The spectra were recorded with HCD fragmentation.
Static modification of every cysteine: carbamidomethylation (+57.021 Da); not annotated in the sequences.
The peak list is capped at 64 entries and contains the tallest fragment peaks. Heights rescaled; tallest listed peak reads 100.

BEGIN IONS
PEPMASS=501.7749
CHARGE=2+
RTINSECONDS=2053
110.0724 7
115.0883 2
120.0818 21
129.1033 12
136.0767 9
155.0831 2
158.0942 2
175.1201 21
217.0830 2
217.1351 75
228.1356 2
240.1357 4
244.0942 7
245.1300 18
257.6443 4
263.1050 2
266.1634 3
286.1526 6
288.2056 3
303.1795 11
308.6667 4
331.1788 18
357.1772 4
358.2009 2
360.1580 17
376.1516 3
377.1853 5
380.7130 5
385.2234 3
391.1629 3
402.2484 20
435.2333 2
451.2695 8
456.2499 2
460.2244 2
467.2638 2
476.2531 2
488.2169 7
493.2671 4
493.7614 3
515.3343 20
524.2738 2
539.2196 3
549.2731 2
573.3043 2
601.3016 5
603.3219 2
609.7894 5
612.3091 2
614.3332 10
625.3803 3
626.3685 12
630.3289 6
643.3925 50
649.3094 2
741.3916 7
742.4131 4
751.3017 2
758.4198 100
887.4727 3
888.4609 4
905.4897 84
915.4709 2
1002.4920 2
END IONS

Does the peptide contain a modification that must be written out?
No, none.

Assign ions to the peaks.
{"758.4198": "y6", "905.4897": "y7", "217.1351": "a2", "643.3925": "y5", "120.0818": "immonium F", "175.1201": "y1", "515.3343": "y4", "402.2484": "y3", "245.1300": "b2", "360.1580": "b3", "626.3685": "y5-NH3", "303.1795": "y2", "741.3916": "y6-NH3", "488.2169": "b4", "244.0942": "internal-DQ", "286.1526": "y2-NH3", "601.3016": "b5", "493.2671": "prec-NH3²⁺", "357.1772": "internal-DQL", "888.4609": "y7-NH3", "385.2234": "y3-NH3", "887.4727": "y7-H2O", "391.1629": "internal-FDQ", "573.3043": "a5", "456.2499": "internal-DQLV", "228.1356": "internal-VQ", "158.0942": "y1-NH3", "263.1050": "internal-FD", "460.2244": "a4"}

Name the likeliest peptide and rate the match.
PFDQLVQR
Chance of being right: 99%

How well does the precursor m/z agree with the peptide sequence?
With a calculated m/z of 501.7720, the error comes to +5.8 ppm.

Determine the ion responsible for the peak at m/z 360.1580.
Peak m/z 360.1580 -> b3: the first 3 residues (PFD), charge 1+.